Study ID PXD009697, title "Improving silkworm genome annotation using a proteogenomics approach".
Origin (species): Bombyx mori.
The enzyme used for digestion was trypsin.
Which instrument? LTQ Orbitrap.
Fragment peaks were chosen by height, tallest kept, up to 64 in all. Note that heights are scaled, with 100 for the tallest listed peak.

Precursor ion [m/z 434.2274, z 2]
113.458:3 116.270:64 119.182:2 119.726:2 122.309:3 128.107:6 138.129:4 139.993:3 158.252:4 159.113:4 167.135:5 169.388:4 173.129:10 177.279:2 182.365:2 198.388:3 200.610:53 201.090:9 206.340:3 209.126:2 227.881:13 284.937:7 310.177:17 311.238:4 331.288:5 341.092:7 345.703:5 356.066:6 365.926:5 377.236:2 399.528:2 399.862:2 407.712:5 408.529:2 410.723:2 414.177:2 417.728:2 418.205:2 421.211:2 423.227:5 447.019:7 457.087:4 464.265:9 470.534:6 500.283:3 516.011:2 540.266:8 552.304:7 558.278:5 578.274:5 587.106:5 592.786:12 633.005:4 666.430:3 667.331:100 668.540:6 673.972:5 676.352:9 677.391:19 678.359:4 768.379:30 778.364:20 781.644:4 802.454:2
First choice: VTN(deam)LEYK (prob. 95%)
PTMs: deamidation on N3 | Formula: C39H62N8O14 | Monoisotopic mass: 866.4385 Da | Neutral mass: 866.440 Da | Stretches of unproven order: L4-E5, Y6-K7
Fragment annotation: 173.13 (a2), 310.18 (y2), 421.21 (y3-H2O), 540.27 (b5-H2O), 552.30 (y4), 558.28 (b5), 667.33 (y5), 768.38 (y6)